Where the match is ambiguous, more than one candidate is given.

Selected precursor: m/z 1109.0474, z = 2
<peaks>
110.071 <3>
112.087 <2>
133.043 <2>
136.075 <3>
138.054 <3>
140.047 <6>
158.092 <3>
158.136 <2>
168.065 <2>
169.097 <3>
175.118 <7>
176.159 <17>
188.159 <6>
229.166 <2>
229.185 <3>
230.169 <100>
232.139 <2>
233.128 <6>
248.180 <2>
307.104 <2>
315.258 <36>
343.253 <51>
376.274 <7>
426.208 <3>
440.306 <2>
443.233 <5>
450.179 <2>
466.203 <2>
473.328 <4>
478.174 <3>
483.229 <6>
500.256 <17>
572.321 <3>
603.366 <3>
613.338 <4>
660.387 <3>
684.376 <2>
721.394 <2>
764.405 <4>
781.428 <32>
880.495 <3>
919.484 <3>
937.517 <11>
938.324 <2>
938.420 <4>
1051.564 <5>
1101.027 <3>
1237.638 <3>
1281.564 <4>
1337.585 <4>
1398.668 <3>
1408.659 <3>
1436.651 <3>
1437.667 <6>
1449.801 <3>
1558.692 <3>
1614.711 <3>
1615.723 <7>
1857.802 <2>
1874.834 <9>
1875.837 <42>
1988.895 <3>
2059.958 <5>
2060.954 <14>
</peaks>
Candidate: [TMT6plex]-LPYGC[Carbamidomethyl]C[Carbamidomethyl]WNGVPAIGPNGR
Confidence: firm
Not ruled out: n/a
Elemental formula: C95[13C]4H150N27[15N]O26S2
Theoretical neutral mass: 2216.0822 Da
Precursor mass error: -0.9 ppm
Explained intensity: 66%
Cleavages seen: 15 of 17
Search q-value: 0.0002
Protein: ShKT domain-containing protein (NEMVEDRAFT_v1g241766, A7RZH9)
Location: 164-181
Taxon: Nematostella vectensis
Residues the ladder does not order: P15-N16
Explained peaks: y1 at 175.12, y2 at 232.14, y4 at 443.23, y5 at 500.26, y6 at 613.34, y7 at 684.38, y8 at 781.43, y9 at 880.50, y10 at 937.52, y11 at 1051.56, y12 at 1237.64, y15 at 1614.71, y17 at 1874.83, b1 at 343.25, b2 at 440.31, b3 at 603.37, b4 at 660.39, b9 at 1337.59, b10 at 1436.65, y1-NH3 at 158.09, y4-NH3 at 426.21, y5-NH3 at 483.23, y8-NH3 at 764.41, y17-NH3 at 1857.80, a1 at 315.26, a10 at 1408.66, internal PA at 169.10, internal PYGC[Carbamidomethyl] at 478.17, imm. R-NH3 at 112.09, imm. C(cam) at 133.04, imm. Y at 136.08, intact tag at 230.17

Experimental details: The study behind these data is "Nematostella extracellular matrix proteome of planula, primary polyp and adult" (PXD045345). The sample was sourced from Nematostella vectensis. Experimental condition: material: decellularized mesoglea (extracellular matrix). Protease for the digest: trypsin. Instrument for these spectra: Q Exactive.